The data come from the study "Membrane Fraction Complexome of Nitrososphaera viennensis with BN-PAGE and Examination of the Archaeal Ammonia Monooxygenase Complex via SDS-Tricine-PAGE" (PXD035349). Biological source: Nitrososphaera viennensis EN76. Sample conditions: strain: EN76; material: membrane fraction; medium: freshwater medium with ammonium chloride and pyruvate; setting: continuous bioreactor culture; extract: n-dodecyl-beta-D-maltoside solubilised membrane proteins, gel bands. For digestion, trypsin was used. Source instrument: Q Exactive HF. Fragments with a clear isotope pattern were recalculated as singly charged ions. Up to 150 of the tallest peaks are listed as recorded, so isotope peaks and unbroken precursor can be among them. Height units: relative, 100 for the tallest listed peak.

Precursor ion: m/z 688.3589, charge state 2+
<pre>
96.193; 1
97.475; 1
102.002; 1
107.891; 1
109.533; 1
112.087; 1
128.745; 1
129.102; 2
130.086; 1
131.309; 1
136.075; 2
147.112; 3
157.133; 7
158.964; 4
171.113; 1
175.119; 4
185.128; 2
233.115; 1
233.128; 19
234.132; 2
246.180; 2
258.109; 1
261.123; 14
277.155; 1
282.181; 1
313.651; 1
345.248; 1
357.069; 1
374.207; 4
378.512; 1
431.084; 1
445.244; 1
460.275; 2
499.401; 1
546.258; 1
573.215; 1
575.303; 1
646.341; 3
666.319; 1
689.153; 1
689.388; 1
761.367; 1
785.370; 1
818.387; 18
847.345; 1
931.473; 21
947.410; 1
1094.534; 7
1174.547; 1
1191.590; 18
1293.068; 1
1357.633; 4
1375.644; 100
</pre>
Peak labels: 147.112 [y1]; 246.180 [y2]; 345.248 [y3]; 460.275 [y4]; 575.303 [y5]; 646.341 [y6]; 761.367 [y7]; 818.387 [y8]; 931.473 [y9]; 1094.534 [y10]; 1191.590 [y11]; 185.128 [b2]; 282.181 [b3]; 445.244 [b4]; 129.102 [y1-H2O]; 130.086 [y1-NH3]; 157.133 [a2]; 374.207 [LPY internal]; 546.258 [PYLGD internal]; 136.075 [Y immonium]
First choice: ALPYLGDADDVVK
How sure: 99%
Formula: C62H98N14O21 | Cleavages seen: 11 of 12 | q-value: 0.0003